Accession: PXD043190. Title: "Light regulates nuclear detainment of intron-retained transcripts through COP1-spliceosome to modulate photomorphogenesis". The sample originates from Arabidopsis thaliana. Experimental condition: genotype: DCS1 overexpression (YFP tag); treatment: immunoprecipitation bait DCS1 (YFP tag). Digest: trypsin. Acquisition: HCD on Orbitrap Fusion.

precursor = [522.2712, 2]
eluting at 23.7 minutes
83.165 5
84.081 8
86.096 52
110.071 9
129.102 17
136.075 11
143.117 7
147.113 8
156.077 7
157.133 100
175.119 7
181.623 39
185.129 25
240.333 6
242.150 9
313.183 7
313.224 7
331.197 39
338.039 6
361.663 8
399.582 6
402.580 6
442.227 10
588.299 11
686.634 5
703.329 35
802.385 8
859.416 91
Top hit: AIGVDEQPSK
Assignment confidence: confident, 99%
Other candidates: none in contention
Modifications: none; Molecular formula: C44H74N12O17; Precursor error: -1.6 ppm; Matched intensity: 75%; Bond coverage: 6 of 9; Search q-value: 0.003; Neutral mass: 1042.528 Da; Residues the ladder does not order: A1-I2, E6-Q7, P8-S9
Annotated peaks: 157.13 [a2] | 859.42 [y8] | 86.10 [imm L/I] | 331.20 [y3] | 703.33 [y6] | 185.13 [b2] | 129.10 [y1-H2O] | 588.30 [y5] | 442.23 [y4-NH3] | 242.15 [b3] | 84.08 [imm K-NH3] | 147.11 [y1] | 313.18 [y3-H2O]